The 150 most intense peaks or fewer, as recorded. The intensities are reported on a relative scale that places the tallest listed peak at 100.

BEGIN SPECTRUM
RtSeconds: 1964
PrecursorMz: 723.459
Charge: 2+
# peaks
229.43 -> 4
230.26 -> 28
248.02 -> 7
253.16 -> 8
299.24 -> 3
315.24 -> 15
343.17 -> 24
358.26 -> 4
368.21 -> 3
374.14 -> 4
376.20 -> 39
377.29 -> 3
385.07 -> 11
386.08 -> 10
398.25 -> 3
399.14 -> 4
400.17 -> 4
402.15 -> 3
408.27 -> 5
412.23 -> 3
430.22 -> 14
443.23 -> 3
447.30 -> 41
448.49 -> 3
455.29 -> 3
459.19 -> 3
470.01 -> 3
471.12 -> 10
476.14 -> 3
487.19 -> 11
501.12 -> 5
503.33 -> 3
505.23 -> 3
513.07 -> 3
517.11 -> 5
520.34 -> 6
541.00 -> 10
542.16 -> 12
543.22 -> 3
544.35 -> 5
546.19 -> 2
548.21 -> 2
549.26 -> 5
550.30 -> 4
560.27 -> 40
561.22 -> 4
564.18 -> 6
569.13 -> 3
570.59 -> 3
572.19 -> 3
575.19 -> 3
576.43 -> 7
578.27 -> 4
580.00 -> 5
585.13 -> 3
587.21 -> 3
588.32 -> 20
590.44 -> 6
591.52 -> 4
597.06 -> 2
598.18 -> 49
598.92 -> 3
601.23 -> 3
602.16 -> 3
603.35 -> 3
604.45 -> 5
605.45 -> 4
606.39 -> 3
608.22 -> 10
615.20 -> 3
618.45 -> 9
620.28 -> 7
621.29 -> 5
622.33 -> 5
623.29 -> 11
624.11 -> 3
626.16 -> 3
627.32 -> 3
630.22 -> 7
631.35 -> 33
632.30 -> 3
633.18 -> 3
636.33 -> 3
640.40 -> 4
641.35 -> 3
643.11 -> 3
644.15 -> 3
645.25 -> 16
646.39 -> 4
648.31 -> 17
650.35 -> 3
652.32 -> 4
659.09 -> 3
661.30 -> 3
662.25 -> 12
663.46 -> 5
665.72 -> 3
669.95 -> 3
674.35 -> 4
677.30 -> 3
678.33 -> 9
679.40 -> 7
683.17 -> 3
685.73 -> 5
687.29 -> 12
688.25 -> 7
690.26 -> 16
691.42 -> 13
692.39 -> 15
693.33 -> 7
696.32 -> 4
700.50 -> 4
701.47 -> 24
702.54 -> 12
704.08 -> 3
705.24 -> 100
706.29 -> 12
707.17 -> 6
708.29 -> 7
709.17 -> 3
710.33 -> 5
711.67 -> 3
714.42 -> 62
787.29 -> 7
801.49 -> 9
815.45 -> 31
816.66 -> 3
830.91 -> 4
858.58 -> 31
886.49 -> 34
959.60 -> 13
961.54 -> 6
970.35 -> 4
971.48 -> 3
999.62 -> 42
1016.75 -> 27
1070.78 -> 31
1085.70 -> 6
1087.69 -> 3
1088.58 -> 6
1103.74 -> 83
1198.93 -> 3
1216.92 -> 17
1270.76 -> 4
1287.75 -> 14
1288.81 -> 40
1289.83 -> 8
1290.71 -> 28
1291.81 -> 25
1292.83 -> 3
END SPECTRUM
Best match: [TMT6plex]-ISGTGK[Acetyl]ALAK[TMT6plex]
Confidence: 99%
Mods: a TMT 6/10/11-plex tag on the N-terminus, acetylation on K6 and a TMT 6/10/11-plex tag on K10 | Elemental formula: C59[13C]8H118N14[15N]2O18 | Explained intensity: 41% | Bonds covered: 9 of 9 | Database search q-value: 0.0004 | Protein: Nucleolar protein 58 (NOP58, Q9Y2X3) | Neutral mass: 1444.903 Da | Stretches of unproven order: none
Matched peaks: [(1103.74, "y9"), (714.42, "prec-H2O++"), (999.62, "b8"), (447.30, "y2"), (560.27, "y3"), (376.20, "y1"), (886.49, "b7"), (631.35, "y4"), (1070.78, "b9"), (815.45, "b6"), (858.58, "y6"), (1016.75, "y8"), (343.17, "b1"), (588.32, "b4"), (645.25, "b5"), (315.24, "a1"), (430.22, "b2"), (959.60, "y7"), (487.19, "b3"), (801.49, "y5"), (646.39, "b5 isotope"), (561.22, "y3 isotope"), (627.32, "b5-H2O"), (632.30, "y4 isotope"), (377.29, "y1 isotope"), (459.19, "a3"), (412.23, "b2-H2O"), (448.49, "y2 isotope")]

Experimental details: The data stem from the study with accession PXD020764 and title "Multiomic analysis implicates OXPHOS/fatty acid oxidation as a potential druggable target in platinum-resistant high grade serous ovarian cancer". The sample is from Homo sapiens. Cell lysates digested, acetyl-lysine peptides enriched with an antibody, TMT-10plex labelled with a pooled bridge channel, analysed by LC-MS/MS on an Orbitrap Fusion. Sample conditions: material: cells; health: high grade serous ovarian cancer; extract: acetyl-lysine peptide enrichment (acetylome); multiplexed conditions: cell line pairs (platinum-sensitive and resistant), carboplatin 8 h, 24 h or vehicle, plus bridge channel. The proteins were cleaved with trypsin. Acquisition details: instrument Orbitrap Fusion, fragmentation CID. Fragment masses are of low resolution, good to about 0.5 m/z.